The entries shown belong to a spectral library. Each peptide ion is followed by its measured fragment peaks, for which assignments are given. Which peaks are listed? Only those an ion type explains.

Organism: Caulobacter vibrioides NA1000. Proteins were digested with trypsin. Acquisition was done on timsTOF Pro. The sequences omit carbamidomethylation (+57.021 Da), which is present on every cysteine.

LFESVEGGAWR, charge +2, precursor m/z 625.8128
233.164 22 a2
261.158 26 b2
277.117 10 int. FE
338.167 4 y6++
361.203 7 y2
390.202 22 b3
432.237 8 y3
459.221 16 b4-H2O
489.259 11 y4
546.279 79 y5
558.293 24 b5-H2O
576.301 5 b5
617.301 4 parent-NH3++
657.317 6 y6-H2O
675.322 100 y6
687.330 7 b6-H2O
774.390 38 y7
861.420 98 y8
990.464 87 y9
1119.527 10 y10-H2O
1137.534 20 y10
Estimated probability: 99%

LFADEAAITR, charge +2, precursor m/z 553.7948
233.163 13 a2
261.161 5 b2
330.681 2 y6++
332.197 6 b3
387.148 3 int. ADEA
389.252 8 y3
443.264 2 y4-NH3
447.219 2 b4
460.285 9 y4
463.186 2 int. FADE
531.326 25 y5
660.365 30 y6
718.343 1 b7
757.377 3 y7-H2O
775.395 36 y7
846.430 100 y8
993.493 21 y9
Estimated probability: 99%

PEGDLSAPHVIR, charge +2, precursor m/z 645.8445
227.100 3 b2
288.207 2 y2
334.186 1 int. PHV
373.171 1 int. GDLS
381.142 1 b4-H2O
390.229 1 y7++
399.154 18 b4
446.770 4 y8++
484.240 2 a5
494.223 2 b5-H2O
504.286 1 y9++
512.236 9 b5
524.332 1 y4
558.788 1 b11++
599.258 4 b6
621.383 26 y5
652.287 4 b7-H2O
670.303 4 b7
692.418 18 y6
779.453 31 y7
892.534 7 y8
904.415 2 b9
1003.478 1 b10
1007.569 1 y9
1064.582 27 y10
1193.626 20 y11
1290.681 100 parent
Estimated probability: 99%

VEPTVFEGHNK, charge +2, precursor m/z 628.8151
229.119 2 b2
261.155 2 y2
298.179 1 a3
357.177 1 y6-H2O++
455.234 10 y4
457.224 1 y8-H2O++
466.237 2 y8++
505.759 4 y9-H2O++
508.278 1 b5-H2O
526.280 2 b5
566.263 1 y5-H2O
584.279 9 y5
619.815 2 parent-H2O++
655.347 2 b6-H2O
673.363 2 b6
714.321 2 y6-NH3
731.347 20 y6
813.391 2 y7-NH3
830.420 12 y7
913.455 2 y8-H2O
931.461 9 y8
1028.516 100 y9
1139.550 8 y10-H2O
1157.560 3 y10
1158.558 4 y10 13C
Estimated probability: 99%